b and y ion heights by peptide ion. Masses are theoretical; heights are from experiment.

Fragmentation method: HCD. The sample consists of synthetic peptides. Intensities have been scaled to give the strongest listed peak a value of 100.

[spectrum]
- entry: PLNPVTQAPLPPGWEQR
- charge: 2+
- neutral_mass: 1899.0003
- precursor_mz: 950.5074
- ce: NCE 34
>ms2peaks
175.119 = 54 (y1)
211.144 = 77 (b2)
303.178 = 30 (y2)
325.187 = 92 (b3)
422.240 = 26 (b4)
521.308 = 6 (b5)
675.321 = 6 (y5)
772.374 = 14 (y6)
869.426 = 63 (y7)
1079.563 = 100 (y9)
1150.600 = 30 (y10)
1278.659 = 7 (y11)
1379.707 = 18 (y12)
1575.828 = 13 (y14)

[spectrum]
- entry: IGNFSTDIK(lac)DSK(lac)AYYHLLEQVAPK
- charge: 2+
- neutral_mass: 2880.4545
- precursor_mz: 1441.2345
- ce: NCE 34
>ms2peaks
147.113 = 14 (y1)
244.166 = 100 (y2)
285.156 = 57 (b3)
315.203 = 68 (y3)
414.271 = 16 (y4)
519.256 = 18 (b5)
542.330 = 20 (y5)
735.331 = 39 (b7)
784.456 = 27 (y7)
897.540 = 16 (y8)
1034.599 = 38 (y9)
1197.663 = 21 (y10)
1250.590 = 15 (b11)
1360.726 = 13 (y11)
1431.763 = 14 (y12)
1718.911 = 22 (y14)
1833.938 = 17 (y15)

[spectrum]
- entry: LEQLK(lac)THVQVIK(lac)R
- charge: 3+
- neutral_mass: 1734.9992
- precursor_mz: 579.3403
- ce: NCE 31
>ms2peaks
175.119 = 58 (y1)
243.134 = 100 (b2)
244.663 = 1 (y3^2+)
342.700 = 1 (b5^2+)
371.193 = 52 (b3)
375.235 = 11 (y2)
407.761 = 5 (y6^2+)
476.290 = 33 (y7^2+)
484.277 = 4 (b4)
488.319 = 31 (y3)
526.814 = 33 (y8^2+)
575.317 = 4 (b9^2+)
587.388 = 19 (y4)
624.851 = 1 (b10^2+)
626.872 = 53 (y9^2+)
681.393 = 37 (b11^2+)
683.414 = 82 (y10^2+)
715.446 = 43 (y5)
747.444 = 54 (y11^2+)
781.451 = 11 (b12^2+)
811.965 = 32 (y12^2+)
814.515 = 35 (y6)
951.573 = 22 (y7)
1052.621 = 22 (y8)
1252.737 = 10 (y9)
1365.821 = 2 (y10)